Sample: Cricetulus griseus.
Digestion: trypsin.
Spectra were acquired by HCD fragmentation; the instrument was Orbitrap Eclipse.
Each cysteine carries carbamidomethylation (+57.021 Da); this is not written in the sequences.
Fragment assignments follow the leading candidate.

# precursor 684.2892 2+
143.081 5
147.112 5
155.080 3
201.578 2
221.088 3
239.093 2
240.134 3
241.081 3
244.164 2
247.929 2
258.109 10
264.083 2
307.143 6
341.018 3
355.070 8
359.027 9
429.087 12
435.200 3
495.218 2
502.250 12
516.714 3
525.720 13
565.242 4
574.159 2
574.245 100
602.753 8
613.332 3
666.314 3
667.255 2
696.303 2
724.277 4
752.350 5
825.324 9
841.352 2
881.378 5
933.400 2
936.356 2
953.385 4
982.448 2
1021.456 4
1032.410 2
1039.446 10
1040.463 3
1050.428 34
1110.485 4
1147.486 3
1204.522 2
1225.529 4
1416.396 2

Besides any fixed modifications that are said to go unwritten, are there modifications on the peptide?
None.

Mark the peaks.
y1	147.112
int GP	155.080
b2	221.088
int EQ	258.109
y2	307.143
y3	435.200
y8-H2O++	516.714
y8++	525.720
y9-H2O++	565.242
y9++	574.245
y10++	602.753
y5	724.277
y6	825.324
y7-NH3	936.356
y7	953.385
y8-H2O	1032.410
y8	1050.428
y9	1147.486
y10	1204.522

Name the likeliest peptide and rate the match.
YGPPQTCEQCK [99%]